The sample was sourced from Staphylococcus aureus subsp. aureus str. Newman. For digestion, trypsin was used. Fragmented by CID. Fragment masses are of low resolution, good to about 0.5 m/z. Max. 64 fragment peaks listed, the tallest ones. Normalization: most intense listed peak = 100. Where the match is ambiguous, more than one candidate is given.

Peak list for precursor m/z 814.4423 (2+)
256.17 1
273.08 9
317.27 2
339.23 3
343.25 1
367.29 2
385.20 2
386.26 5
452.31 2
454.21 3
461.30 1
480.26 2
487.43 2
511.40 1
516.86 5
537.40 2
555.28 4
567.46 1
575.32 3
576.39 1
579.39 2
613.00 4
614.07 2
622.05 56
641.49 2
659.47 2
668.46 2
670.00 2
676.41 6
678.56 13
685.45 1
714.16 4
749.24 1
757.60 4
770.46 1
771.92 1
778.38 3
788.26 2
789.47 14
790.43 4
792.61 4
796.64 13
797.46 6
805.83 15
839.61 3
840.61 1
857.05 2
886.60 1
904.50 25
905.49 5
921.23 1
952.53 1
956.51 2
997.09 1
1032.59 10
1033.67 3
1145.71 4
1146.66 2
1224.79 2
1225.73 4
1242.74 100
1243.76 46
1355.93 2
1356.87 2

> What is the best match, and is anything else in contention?
NSAIPLKDLTNTNAR, 0.99

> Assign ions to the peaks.
256.17: b3-NH3, 273.08: b3, 386.26: b4, 461.30: y4, 516.86: y9^2, 575.32: y5, 576.39: y5 iso1, 579.39: b6-NH3, 622.05: y11^2, 676.41: y6, 678.56: y12^2, 714.16: y13^2, 757.60: y14^2, 789.47: y7, 790.43: y7 iso1, 805.83: parent-H2O^2, 839.61: b8, 840.61: b8 iso1, 904.50: y8, 905.49: y8 iso1, 1032.59: y9, 1033.67: y9 iso1, 1145.71: y10, 1146.66: y10 iso1, 1224.79: y11-H2O, 1225.73: y11-NH3, 1242.74: y11, 1243.76: y11 iso1